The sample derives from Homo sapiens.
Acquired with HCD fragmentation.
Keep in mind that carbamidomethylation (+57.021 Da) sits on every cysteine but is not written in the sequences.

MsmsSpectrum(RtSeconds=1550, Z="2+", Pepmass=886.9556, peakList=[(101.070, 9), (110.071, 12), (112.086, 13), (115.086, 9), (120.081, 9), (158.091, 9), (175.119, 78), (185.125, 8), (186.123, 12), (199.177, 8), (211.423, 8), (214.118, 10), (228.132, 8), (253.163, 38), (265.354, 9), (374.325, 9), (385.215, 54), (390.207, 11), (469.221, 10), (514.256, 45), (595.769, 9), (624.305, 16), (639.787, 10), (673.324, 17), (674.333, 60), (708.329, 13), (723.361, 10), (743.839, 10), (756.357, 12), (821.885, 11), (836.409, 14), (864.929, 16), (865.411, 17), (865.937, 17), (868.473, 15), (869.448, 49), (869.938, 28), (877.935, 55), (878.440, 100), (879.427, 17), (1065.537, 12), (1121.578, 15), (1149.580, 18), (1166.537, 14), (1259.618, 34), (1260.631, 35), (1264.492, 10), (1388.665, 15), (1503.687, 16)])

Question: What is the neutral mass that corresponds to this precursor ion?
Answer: The expression (m/z − 1.00728) × 2 evaluates to 1771.897 Da.

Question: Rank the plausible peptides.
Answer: LRDEGHQTLVFSQSR (0.99)

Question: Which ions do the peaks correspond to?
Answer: 175.119 -> y1, 390.207 -> y3, 624.305 -> y5, 723.361 -> y6, 1065.537 -> y9, 1259.618 -> y11, 1388.665 -> y12, 1503.687 -> y13, 385.215 -> b3, 514.256 -> b4, 708.329 -> b6, 836.409 -> b7, 469.221 -> b8++, 1149.580 -> b10, 158.091 -> y1-NH3, 743.839 -> y13-NH3++, 821.885 -> y14-NH3++, 253.163 -> b2-NH3, 877.935 -> parent-H2O++, 878.440 -> parent-NH3++, 101.070 -> imm(Q), 110.071 -> imm(H), 112.086 -> imm(R-NH3), 120.081 -> imm(F), 1260.631 -> y11 13C

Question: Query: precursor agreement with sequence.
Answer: With a calculated m/z of 886.9555, the error comes to +0.1 ppm.